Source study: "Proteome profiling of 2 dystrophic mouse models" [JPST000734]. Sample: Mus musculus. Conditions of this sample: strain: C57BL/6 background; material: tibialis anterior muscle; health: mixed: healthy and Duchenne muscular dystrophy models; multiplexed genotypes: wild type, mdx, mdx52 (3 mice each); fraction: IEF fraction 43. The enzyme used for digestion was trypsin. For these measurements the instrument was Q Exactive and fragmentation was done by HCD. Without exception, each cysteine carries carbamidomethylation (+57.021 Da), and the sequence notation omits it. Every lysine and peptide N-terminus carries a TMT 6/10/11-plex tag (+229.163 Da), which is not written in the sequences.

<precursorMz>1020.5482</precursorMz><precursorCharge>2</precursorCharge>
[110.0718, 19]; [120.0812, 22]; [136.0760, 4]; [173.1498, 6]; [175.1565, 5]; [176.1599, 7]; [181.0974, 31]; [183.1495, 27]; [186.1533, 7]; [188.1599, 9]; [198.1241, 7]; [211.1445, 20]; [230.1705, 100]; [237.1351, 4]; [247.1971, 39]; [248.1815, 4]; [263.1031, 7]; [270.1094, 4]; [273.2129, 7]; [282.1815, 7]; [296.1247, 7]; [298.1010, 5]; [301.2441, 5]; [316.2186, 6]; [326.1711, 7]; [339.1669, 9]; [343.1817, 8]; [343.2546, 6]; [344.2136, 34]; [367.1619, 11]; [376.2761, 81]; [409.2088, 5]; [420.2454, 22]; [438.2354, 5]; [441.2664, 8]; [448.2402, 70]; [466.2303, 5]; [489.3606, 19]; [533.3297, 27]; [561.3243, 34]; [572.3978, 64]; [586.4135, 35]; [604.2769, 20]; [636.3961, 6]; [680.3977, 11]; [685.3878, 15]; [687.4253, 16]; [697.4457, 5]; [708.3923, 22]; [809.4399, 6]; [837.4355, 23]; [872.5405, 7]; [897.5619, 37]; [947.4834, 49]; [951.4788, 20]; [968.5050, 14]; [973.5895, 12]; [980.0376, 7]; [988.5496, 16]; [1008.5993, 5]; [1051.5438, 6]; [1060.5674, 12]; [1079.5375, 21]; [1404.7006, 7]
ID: W(+31.99)LFENQPIDM(+15.99)IK
Certainty: 0.90
PTMs: dioxidation on W1 and oxidation on M10
Formula: C88[13C]8H148N18[15N]2O26S
Monoisotopic mass: 2039.0803 Da
Error: +0.7 ppm
Matched intensity: 56%
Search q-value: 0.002
Source protein: Xin actin-binding repeat-containing protein 2 (Xirp2, Q4U4S6)
Organism: Mus musculus
Peak labels: [(120.0812, "Imm-F"), (230.1705, "intact tag"), (326.1711, "internal PID"), (376.2761, "y1"), (420.2454, "a1"), (448.2402, "b1"), (489.3606, "y2"), (533.3297, "a2"), (561.3243, "b2"), (572.3978, "y3-CH4SO"), (636.3961, "y3"), (680.3977, "a3"), (687.4253, "y4-CH4SO"), (708.3923, "b3"), (809.4399, "a4"), (837.4355, "b4"), (897.5619, "y6-CH4SO"), (951.4788, "b5"), (988.5496, "prec-CH4SO^2"), (1051.5438, "a6"), (1079.5375, "b6"), (1404.7006, "b9")]